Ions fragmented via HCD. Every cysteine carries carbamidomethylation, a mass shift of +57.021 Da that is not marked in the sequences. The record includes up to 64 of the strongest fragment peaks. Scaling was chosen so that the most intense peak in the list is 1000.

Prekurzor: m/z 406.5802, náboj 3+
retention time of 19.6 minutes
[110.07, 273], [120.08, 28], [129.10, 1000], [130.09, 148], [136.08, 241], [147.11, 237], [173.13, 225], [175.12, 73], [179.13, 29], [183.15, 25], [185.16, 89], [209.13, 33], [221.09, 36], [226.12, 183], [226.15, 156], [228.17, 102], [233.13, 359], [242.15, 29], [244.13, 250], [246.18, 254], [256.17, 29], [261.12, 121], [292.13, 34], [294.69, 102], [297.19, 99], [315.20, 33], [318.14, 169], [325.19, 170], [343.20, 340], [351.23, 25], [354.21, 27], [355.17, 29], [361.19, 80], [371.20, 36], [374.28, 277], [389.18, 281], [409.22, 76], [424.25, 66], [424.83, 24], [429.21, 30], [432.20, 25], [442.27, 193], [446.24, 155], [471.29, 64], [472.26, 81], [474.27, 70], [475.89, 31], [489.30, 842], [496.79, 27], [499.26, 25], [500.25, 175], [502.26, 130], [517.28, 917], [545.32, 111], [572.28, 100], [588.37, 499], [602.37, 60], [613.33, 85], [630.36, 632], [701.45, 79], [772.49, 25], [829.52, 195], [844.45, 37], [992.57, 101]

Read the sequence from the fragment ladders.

The precursor ion (m/z 406.5802, charge 3+) has a neutral mass of 1216.719 Da.

We read the y series from the C-terminus, starting from water plus a proton (19.018):
y1 147.11: +128.09 = K
y2 246.18: +99.07 = V
y3 374.28: +128.10 = K
y4 489.30: +115.02 = D
y5 588.37: +99.07 = V
y6 701.45: +113.08 = L/I
y7 772.49: +71.04 = A
y8 829.52: +57.03 = G
y9 992.57: +163.05 = Y
Spacing between the final y ion and MH+: 225.16 = tentatively K + P, order unknown

Stepping through the b ions from the N-terminus, beginning from a proton (1.007):
b2 226.15: +225.14 = tentatively K + P, order unknown
b4 446.24: +220.09 = tentatively G + Y, order unknown
b5 517.28: +71.04 = A
b6 630.36: +113.08 = L/I
b8 844.45: +214.09 = tentatively D + V, order unknown
What remains between the final b ion and the whole peptide (MH+, less water)? 355.27 = unidentified residues

These steps get as far as {225.14}YGALVDKVK, leaving the gaps open. Any L could be I.

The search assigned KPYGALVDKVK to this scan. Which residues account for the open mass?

- KP: calculated 225.148, observed 225.14
Its calculated mass is 1216.718 Da, and the precursor gives 1216.719.

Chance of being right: 99%
Explained peaks: y1-H2O at 129.10, b5 at 517.28, y4 at 489.30, b6 at 630.36, y5 at 588.37, int PY-CO at 233.13, int VDK at 343.20, int PYGA at 389.18, y3 at 374.28, y2 at 246.18, int DK at 244.13, imm. Y at 136.08, y1 at 147.11, y8 at 829.52, int VDKV at 442.27, b5-NH3 at 500.25, int PYG at 318.14, b2 at 226.15, b4 at 446.24, y1-NH3 at 130.09, int PYGAL at 502.26, int PY at 261.12, y10^2 at 545.32, y2-H2O at 228.17, y5^2 at 294.69, y9 at 992.57, b6-NH3 at 613.33, y6 at 701.45, y4-H2O at 471.29, a6 at 602.37, b8 at 844.45, b3-H2O at 371.20, int YG at 221.09, int YGA at 292.13, b2-NH3 at 209.13, b4-NH3 at 429.21, int GAL at 242.15, y3-NH3^2 at 179.13, y9^2 at 496.79, b5-H2O at 499.26, y7 at 772.49, y6^2 at 351.23